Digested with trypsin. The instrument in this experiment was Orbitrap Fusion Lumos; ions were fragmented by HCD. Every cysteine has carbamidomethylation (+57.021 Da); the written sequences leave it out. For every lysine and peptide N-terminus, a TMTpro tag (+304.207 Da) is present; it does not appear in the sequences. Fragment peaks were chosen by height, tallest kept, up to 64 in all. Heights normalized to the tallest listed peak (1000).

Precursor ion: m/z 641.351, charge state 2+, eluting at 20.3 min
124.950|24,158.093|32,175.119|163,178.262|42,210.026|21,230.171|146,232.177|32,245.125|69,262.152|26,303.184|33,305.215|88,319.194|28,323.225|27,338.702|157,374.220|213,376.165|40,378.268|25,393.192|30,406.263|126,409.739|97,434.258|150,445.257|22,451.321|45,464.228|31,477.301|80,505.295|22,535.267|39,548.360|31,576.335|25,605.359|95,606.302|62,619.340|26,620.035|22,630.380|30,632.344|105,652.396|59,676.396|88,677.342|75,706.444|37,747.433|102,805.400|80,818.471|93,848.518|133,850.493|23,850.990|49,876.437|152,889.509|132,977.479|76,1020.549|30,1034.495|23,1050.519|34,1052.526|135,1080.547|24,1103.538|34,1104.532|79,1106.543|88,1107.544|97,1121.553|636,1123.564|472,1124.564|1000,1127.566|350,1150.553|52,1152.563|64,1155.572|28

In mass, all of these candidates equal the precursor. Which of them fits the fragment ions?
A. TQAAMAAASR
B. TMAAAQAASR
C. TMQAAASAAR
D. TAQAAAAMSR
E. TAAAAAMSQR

D fits best. b and y ions that find a matching peak: 9 for A, 5 for B, 3 for C, 17 for D and 5 for E.

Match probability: 99%
Peak labels: {"158.093": "y1-NH3+", "175.119": "y1+", "245.125": "y2-NH3+", "262.152": "y2+", "305.215": "intact tag", "376.165": "y3-NH3+", "378.268": "a1+", "393.192": "y3+", "406.263": "b1+", "464.228": "y4+", "477.301": "b2+", "535.267": "y5+", "605.359": "b3+", "606.302": "y6+", "632.344": "precursor-H2O++", "676.396": "b4+", "677.342": "y7+", "747.433": "b5+", "805.400": "y8+", "818.471": "b6+", "876.437": "y9+", "889.509": "b7+", "1020.549": "b8+"}